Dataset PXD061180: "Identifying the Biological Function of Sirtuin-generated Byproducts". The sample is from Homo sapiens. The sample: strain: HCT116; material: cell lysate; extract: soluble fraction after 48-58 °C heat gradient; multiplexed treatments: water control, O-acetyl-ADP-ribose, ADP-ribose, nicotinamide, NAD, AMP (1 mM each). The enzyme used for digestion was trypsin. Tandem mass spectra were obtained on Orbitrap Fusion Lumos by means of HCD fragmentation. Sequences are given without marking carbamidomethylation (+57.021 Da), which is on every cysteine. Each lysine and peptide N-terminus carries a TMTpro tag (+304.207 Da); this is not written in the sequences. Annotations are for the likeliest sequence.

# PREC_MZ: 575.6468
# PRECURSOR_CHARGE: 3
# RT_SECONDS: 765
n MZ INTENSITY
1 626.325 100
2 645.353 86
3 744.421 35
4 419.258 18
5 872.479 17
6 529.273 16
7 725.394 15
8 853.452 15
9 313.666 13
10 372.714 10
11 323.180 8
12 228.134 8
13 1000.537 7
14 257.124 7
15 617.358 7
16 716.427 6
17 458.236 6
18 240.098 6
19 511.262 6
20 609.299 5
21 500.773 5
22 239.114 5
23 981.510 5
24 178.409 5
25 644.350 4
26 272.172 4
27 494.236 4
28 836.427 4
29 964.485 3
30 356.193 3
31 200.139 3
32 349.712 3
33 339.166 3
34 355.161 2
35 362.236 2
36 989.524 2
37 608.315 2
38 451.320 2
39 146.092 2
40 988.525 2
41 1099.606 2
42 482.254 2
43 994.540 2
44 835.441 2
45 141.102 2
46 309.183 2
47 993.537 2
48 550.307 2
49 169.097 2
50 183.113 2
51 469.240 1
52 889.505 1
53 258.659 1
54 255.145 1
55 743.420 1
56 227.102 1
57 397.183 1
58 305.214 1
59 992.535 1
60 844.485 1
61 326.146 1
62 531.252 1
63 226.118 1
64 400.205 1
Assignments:
y2 +RP	272.172
y4 +GE	458.236
y5 +A	529.273
y6 +P	626.325
y6++	313.666
y7 +V	725.394
y8 +Q	853.452
y9 +Q	981.510
b1 +G	362.236
b2 +G	419.258
b4 +PE	645.353
b5 +V	744.421
b6 +Q	872.479
b7 +Q	1000.537
b8 +V	1099.606
y2-NH3	255.145
y5-H2O	511.262
y6-H2O	608.315
y6-NH3	609.299
y8-H2O	835.441
y8-NH3	836.427
y9-NH3	964.485
y9-H2O++	482.254
a4	617.358
a5	716.427
a6	844.485
int(PA-CO)	141.102
int(PA)	169.097
int(VQ-CO)	200.139
int(PAG)	226.118
int(PE)	227.102
int(VQ)	228.134
int(QQ)	257.124
int(PAGE)	355.161
int(VQQ)	356.193
cleaved tag	305.214
Possible sequences:
  GGPEVQQVPAGERP	0.99
Modified residues: only the fixed ones
Calculated mass: 1723.9178 Da
Precursor error: +0.5 ppm
Measured neutral mass: 1723.919 Da
Termini: one end was not made by the enzyme
Order not shown by the fragments: P3-E4, G11-E12, R13-P14